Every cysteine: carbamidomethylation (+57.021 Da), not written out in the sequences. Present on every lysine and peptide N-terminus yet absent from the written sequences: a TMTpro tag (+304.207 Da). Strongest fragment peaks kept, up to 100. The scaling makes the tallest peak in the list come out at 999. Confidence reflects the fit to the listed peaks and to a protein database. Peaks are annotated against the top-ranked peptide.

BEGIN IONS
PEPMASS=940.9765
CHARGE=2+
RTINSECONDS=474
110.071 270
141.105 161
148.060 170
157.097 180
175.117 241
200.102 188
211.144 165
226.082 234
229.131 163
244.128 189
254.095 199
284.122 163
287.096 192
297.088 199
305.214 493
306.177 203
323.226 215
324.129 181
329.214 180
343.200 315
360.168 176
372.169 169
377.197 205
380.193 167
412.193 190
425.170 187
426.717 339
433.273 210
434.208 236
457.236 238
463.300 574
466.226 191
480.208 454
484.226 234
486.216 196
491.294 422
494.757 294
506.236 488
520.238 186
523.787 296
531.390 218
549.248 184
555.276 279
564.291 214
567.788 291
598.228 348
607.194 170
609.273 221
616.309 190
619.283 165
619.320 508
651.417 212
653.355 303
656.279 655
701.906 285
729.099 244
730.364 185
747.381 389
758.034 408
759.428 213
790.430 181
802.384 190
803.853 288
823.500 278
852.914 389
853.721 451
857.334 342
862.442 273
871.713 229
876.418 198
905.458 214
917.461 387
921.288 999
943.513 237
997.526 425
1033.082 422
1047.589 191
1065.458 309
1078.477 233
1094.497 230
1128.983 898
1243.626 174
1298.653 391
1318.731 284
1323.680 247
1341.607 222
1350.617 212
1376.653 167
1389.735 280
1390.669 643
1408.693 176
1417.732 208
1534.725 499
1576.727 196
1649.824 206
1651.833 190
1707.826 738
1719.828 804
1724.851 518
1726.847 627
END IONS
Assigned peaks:
y1: 175.117
y2-NH3: 229.131
intact tag: 305.214
y3-NH3: 360.168
y3: 377.197
a1: 463.300
b1: 491.294
y4: 506.236
y5: 619.320
y6-NH3: 730.364
y6: 747.381
y7: 876.418
y12: 1390.669
Rank 1: WTQGEVEQLEMAR [fairly high]
Chemical formula: C75[13C]7H130N20[15N]2O26S | Theoretical neutral mass: 1879.9423 Da | Error: -2.0 ppm | Cleavages seen: 7 of 12 | Residues whose order the peaks leave open: T2-V6, M11-A12

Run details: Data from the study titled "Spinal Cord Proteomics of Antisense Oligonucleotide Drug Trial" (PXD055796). The specimen is from Homo sapiens. Sample conditions: run type: fraction series; material: spinal cord tissue; extract: high-pH reversed-phase peptide fraction; fraction: 57. enzyme=trypsin. Which instrument and fragmentation? Orbitrap Astral and HCD.